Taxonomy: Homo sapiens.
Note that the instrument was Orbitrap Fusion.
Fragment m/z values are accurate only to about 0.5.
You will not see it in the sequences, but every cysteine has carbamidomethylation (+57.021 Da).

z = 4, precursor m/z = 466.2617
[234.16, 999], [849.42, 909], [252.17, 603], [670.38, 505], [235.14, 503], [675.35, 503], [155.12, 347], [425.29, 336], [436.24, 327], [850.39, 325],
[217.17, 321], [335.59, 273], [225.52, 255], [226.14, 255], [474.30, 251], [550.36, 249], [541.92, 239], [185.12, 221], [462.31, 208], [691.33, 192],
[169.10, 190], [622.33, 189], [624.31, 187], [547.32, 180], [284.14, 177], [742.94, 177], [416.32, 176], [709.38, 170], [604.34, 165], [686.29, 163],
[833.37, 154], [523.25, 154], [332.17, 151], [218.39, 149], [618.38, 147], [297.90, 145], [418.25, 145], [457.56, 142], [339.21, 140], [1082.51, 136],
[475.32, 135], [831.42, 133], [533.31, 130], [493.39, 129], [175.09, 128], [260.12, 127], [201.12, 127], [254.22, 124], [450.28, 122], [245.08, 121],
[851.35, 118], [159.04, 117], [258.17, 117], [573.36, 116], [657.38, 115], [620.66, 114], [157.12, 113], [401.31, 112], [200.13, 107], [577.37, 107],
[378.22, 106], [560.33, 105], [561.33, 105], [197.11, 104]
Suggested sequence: SGPK[+8.0142]PFSAPK[+8.0142]PQTSPSPK[+8.0142]
ID confidence: 99%
Formula: C65[13C]18H132N16[15N]6O25 | Theoretical neutral mass: 1861.0160 Da | Precursor mass error: +0.9 ppm | Share of listed intensity explained: 48% | Cleavages seen: 12 of 17 | Taxon: Homo sapiens | Neutral mass: 1861.018 Da
Matched peaks:
155.12  y1
234.16  y2-H2O
252.17  y2
339.21  y3
378.22  b4
418.25  y4-H2O
425.29  y8²⁺
436.24  y4
493.39  y9²⁺
523.25  y5
541.92  y10²⁺
577.37  y11²⁺
604.34  b6-H2O
622.33  b6
624.31  y6
670.38  b13²⁺
691.33  b7-H2O
709.38  b7
742.94  y14²⁺
831.42  y8-H2O
849.42  y8
850.39  y8 isotope
1082.51  y10